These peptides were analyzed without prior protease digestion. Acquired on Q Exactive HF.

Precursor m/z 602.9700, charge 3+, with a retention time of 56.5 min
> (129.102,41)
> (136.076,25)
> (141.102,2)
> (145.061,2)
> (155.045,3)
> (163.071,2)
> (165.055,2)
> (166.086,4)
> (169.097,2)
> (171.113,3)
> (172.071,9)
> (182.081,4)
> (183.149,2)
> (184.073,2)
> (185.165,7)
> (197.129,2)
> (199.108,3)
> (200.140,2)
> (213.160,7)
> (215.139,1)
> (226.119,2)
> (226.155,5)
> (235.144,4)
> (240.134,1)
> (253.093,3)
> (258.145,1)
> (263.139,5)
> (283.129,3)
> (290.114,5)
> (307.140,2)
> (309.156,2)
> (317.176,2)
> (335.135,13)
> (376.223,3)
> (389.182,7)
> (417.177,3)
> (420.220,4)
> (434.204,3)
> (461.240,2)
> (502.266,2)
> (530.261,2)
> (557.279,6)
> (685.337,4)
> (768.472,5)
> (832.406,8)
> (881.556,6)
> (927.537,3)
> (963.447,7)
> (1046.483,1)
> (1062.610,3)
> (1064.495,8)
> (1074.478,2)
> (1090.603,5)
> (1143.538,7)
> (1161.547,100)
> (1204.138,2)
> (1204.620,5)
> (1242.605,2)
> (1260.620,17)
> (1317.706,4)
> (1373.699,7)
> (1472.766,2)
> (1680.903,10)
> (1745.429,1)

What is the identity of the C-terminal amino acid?
Serine (S).

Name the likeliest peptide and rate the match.
GNYVLVPTMFQHGRTS
Match confidence: very strong, 99%
Close rivals: nothing close

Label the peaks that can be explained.
mz,ion
1161.547,y_10
136.076,imm Y
1260.620,y_11
335.135,b_3
172.071,b_2
832.406,y_7
1064.495,y_9
1373.699,y_12
963.447,y_8
1143.538,y_10-18
213.160,internal-VL
185.165,internal-VL-28
557.279,y_5
263.139,internal-YV
420.220,y_4
235.144,internal-YV-28
685.337,y_6
171.113,internal-PT-28
376.223,internal-YVL
199.108,internal-PT
155.045,b_2-17
434.204,b_4
417.177,b_4-17
1472.766,y_13
307.140,a_3
1242.605,y_11-18
197.129,internal-VP
530.261,b_5-17
1046.483,y_9-18

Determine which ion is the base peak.
The peak at m/z 1161.547 is assigned to y_10, which represents the last 10 residues (PTMFQHGRTS), charge 1+.